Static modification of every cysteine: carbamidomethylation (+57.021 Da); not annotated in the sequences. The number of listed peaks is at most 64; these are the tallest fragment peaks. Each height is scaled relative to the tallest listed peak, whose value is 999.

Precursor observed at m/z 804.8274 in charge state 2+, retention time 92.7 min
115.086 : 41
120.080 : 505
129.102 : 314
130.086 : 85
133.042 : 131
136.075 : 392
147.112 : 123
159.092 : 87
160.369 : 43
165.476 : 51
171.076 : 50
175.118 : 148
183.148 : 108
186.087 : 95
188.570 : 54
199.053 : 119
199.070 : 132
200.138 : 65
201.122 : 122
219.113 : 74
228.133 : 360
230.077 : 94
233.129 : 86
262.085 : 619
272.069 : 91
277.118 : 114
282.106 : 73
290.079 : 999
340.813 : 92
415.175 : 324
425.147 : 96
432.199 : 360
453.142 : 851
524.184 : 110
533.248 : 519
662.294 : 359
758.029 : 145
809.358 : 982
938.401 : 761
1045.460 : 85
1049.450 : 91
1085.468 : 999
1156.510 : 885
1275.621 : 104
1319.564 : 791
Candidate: CEYAFEFETPCR - 99%
Molecular formula: C70H97N17O23S2
Precursor error: +1.1 ppm
Backbone bonds with an ion: 9 of 11
Protein match: Glucosidase 2 subunit beta (MEDL_37522, A0A8S3SXE6)
Protein positions: 507-518
Protein's organism: Mytilus edulis
Neutral mass: 1607.640 Da
Order not fixed by the main ion series: C1-E2, P10-C11
Annotated peaks: y1 = 175.118 | y3 = 432.199 | y4 = 533.248 | y5 = 662.294 | y6 = 809.358 | y7 = 938.401 | y8 = 1085.468 | y9 = 1156.510 | y10 = 1319.564 | b2 = 290.079 | b3 = 453.142 | b4 = 524.184 | y3-NH3 = 415.175 | b2-H2O = 272.069 | a1 = 133.042 | a2 = 262.085 | a3 = 425.147 | int(AF) = 219.113 | int(FE) = 277.118 | imm(F) = 120.080 | imm(Y) = 136.075

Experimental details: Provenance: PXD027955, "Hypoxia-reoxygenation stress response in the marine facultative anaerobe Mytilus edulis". Species sampled: Mytilus edulis. Sample details: material: digestive gland mitochondria; extract: phosphoprotein enrichment; treatment: normoxic control. The sample was digested using trypsin. Measurements were performed with Q Exactive as the instrument.